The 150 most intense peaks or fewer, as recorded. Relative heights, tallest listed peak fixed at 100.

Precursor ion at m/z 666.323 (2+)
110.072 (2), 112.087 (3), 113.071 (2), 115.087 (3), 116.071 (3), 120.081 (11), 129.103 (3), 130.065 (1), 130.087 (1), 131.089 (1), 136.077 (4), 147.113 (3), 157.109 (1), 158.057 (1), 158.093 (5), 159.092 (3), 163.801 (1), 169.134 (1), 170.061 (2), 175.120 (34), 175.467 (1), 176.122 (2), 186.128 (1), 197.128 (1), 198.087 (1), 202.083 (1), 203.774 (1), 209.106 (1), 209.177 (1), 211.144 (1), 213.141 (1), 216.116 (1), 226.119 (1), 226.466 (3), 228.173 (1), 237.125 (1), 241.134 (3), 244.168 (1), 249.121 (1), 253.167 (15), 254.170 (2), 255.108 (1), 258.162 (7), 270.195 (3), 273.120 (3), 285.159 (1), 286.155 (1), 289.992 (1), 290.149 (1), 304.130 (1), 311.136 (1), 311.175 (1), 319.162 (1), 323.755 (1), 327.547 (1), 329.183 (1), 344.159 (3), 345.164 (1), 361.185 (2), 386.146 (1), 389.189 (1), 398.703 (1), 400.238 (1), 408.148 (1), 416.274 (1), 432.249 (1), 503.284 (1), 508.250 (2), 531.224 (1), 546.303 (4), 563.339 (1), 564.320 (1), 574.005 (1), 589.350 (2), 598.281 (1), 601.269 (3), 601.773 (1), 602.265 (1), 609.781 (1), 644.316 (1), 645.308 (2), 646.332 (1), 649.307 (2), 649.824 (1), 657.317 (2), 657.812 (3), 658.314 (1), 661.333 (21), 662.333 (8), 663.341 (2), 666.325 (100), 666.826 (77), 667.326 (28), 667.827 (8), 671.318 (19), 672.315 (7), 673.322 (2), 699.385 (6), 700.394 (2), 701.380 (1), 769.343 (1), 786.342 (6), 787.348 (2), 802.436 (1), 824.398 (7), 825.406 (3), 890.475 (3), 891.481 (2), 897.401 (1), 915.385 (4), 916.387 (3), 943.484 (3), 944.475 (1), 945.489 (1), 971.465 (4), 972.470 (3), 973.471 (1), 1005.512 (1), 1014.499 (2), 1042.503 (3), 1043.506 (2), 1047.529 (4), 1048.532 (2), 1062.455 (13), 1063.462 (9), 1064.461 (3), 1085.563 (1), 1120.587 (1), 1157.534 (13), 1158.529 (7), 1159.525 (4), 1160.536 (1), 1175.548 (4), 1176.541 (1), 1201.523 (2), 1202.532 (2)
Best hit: LRFEDYFADR, secure, 99%
Modifications: none
Matched intensity: 77%
Bonds covered: 9 of 9
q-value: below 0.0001
Precursor neutral mass: 1330.631 Da
Order not shown by the fragments: none
Annotated peaks: 175.12 y1; 290.15 y2; 361.19 y3; 508.25 y4; 671.32 y5; 786.34 y6; 915.39 y7; 1062.46 y8; 609.78 y9 2+; 270.20 b2; 546.30 b4; 661.33 b5; 824.40 b6; 971.47 b7; 1042.50 b8; 1157.53 b9; 157.11 y1-H2O; 158.09 y1-NH3; 273.12 y2-NH3; 344.16 y3-NH3; 1201.52 y9-NH3; 601.27 y9-NH3 2+; 253.17 b2-NH3; 400.24 b3-NH3; 657.32 prec-H2O 2+; 657.81 prec-NH3 2+; 666.33 prec 2+; 112.09 Imm-R-NH3; 120.08 Imm-F; 136.08 Imm-Y; 176.12 y1 M+1; 254.17 b2-NH3 M+1; 345.16 y3-NH3 M+1; 601.77 y9-NH3 2+ M+1; 658.31 prec-NH3 2+ M+1; 662.33 b5 M+1; 663.34 b5 M+2; 666.83 prec 2+ M+1; 667.33 prec 2+ M+2; 667.83 prec 2+ M+3; 787.35 y6 M+1; 825.41 b6 M+1; 916.39 y7 M+1; 972.47 b7 M+1; 973.47 b7 M+2; 1043.51 b8 M+1; 1063.46 y8 M+1; 1064.46 y8 M+2; 1158.53 b9 M+1; 1159.53 b9 M+2; 1160.54 b9 M+3; 1202.53 y9-NH3 M+1

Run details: The enzyme used for digestion was trypsin. The technique used to fragment the peptides was HCD.